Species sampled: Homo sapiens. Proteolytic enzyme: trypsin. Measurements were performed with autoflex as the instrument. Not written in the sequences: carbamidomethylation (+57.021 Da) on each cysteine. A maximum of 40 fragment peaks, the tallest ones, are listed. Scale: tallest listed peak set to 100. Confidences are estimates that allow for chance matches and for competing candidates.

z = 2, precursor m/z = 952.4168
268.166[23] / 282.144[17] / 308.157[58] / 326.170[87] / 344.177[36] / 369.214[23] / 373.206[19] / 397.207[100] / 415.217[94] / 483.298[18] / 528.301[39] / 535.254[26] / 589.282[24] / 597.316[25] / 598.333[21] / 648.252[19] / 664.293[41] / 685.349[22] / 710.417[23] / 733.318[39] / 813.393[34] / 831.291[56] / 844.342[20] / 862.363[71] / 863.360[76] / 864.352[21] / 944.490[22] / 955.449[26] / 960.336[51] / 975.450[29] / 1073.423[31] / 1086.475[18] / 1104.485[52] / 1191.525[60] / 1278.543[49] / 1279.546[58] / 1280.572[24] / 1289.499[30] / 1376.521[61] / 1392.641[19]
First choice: EITALSSEIES(ph)EQEMK - 0.99
Chemical formula: C75H127N18O35PS
Calculated monoisotopic mass: 1902.8170 Da
Mass error: +1.1 ppm
Cleavages seen: 9 of 15
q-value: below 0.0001
Order taken from the database: E1-T3, S7-E8, Q13-K16
Annotated peaks:
y4: 535.254
y5 +E: 664.293
y6 +S(ph): 831.291
y7 +E: 960.336
y8 +I: 1073.423
y10 +SE: 1289.499
y11 +S: 1376.521
b3 +EIT: 344.177
b4 +A: 415.217
b5 +L: 528.301
b9: 944.490
y6-H3PO4: 733.318
y7-H3PO4: 862.363
y8-H3PO4: 975.450
y9-H3PO4: 1104.485
y10-H3PO4: 1191.525
y11-H3PO4: 1278.543
b3-H2O: 326.170
b4-H2O: 397.207
b6-H2O: 597.316
b8-H2O: 813.393
int(TALS): 373.206
y7-H3PO4 M+1: 863.360
y11-H3PO4 M+1: 1279.546